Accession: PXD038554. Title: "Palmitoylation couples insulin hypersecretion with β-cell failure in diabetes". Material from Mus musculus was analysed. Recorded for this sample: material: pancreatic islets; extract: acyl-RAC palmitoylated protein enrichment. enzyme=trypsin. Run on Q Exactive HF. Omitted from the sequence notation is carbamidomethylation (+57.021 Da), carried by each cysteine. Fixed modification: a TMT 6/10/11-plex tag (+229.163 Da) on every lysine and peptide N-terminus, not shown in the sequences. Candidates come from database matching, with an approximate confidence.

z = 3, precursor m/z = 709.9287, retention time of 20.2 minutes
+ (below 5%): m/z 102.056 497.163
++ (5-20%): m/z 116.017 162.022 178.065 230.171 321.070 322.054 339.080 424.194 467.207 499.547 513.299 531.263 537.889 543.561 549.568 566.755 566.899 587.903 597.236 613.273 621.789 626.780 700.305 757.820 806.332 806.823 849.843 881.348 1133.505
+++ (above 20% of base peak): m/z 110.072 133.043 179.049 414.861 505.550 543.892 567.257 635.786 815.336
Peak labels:
179.05	y1 +C
339.08	y2 +C
1133.51	b8
567.26	b8^2+
635.79	b9^2+ +H
700.31	b10^2+ +E
757.82	b11^2+ +D
815.34	b12^2+ +D
321.07	y2-H2O
513.30	b3-NH3
626.78	b9-H2O^2+
806.33	b12-H2O^2+
806.82	b12-NH3^2+
497.16	internal DHED
102.06	E immonium
110.07	H immonium
133.04	C(cam) immonium
230.17	whole tag
Proposed peptide: SRGPACCDHEDDCCC, very high, 99%
PTMs: only the fixed ones
Calculated mass: 2126.7536 Da
From protein: KPRP N-terminal and LCE C-terminal like protein (Kplce, G5E8Z3)
Residues: 266-280
Protein's organism: Mus musculus
Neutral mass: 2126.764 Da
Stretches of unproven order: S1-D8